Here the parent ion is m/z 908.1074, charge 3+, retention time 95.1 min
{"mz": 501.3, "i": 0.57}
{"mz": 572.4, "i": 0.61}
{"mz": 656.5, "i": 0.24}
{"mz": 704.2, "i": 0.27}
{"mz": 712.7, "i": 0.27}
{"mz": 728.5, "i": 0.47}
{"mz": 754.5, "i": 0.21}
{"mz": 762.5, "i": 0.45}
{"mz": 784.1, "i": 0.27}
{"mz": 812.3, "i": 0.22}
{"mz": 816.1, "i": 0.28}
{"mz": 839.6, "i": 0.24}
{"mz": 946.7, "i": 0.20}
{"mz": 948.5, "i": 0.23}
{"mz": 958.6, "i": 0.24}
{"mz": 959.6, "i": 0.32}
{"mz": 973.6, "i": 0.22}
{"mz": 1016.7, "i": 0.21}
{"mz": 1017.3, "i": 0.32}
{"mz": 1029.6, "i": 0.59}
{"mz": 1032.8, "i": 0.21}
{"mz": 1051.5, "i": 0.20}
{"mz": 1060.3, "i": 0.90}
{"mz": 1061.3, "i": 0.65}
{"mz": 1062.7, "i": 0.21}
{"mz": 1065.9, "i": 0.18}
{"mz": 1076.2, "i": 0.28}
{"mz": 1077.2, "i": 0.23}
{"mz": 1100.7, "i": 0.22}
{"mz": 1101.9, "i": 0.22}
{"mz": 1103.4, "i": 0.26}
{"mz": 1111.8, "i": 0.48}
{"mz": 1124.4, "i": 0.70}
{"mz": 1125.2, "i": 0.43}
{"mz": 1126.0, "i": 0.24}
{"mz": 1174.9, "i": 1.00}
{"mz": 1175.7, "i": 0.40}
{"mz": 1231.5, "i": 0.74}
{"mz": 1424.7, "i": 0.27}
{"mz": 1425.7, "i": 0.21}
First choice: NM[Oxidation]ITGASQADNAVLVVAADDGVAPQTR and a sodium ion in place of a proton (+21.982 Da), position not fixed by the fragments - 40% or something unlisted - 60%
Identified fragments:
1174.9	y24++
1060.3	y21++
1231.5	y25++
1124.4	y23++
572.4	y5+
1029.6	y10+
501.3	y4+
1111.8	b23++
728.5	y7+
762.5	b15++
1076.2	b22++
712.7	b14++
704.2	b14-H2O++
1424.7	b14+
958.6	y9+
839.6	y17-H2O++
656.5	b13++
812.3	b16++
1100.7	y11+
1425.7	b14+ M+1
1016.7	y20++

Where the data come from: Material from Haloferax volcanii was analysed. Experimental condition: material: cytoplasmic extract, nickel affinity eluate; extract: His6-tag co-affinity isolation, tryptic digest. The proteins underwent trypsin digestion. Instrument = LTQ Orbitrap Velos; fragmentation = CID. The fragment scans are low resolution (about ±0.5 m/z).